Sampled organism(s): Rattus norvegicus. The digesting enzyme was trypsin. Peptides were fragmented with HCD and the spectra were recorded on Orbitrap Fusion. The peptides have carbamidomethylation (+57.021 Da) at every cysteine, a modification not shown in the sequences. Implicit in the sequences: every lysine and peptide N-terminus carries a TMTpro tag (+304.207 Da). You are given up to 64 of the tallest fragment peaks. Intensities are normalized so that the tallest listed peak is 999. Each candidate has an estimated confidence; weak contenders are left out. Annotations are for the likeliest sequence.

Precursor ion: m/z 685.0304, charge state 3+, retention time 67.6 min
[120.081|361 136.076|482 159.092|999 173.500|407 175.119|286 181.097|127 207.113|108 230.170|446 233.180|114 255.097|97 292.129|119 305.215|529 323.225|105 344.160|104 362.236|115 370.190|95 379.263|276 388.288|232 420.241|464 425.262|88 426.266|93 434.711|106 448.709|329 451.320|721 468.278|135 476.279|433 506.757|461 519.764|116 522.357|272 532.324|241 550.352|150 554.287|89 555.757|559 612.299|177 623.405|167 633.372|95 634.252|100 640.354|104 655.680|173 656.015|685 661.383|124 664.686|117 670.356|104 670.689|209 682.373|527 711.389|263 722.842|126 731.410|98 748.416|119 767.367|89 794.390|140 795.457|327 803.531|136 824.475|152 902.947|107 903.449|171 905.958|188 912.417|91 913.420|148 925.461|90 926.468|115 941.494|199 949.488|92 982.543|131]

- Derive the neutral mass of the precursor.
  (m/z − 1.00728) × 3 = 2052.069 Da.

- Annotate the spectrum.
  Imm-Y (136.076), y1 (175.119), intact tag (305.215), y3 (425.262), b1 (468.278), y5 (640.354), b3 (682.373), y6 (711.389), b4 (795.457), y7 (824.475), y9 (982.543)

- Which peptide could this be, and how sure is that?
  YVDLM[Oxidation]ESAIAQSIHR
Match probability: 95%
Lower-ranked matches: nothing close

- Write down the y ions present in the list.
  y1, y3, y5, y6, y7 and y9.

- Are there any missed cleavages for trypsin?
  It has none.

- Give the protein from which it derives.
  Calcium dependent secretion activator 2 (Cadps2, A0A8I6GDI0), residues 949 to 963; it is shared, with other genes numbering 1.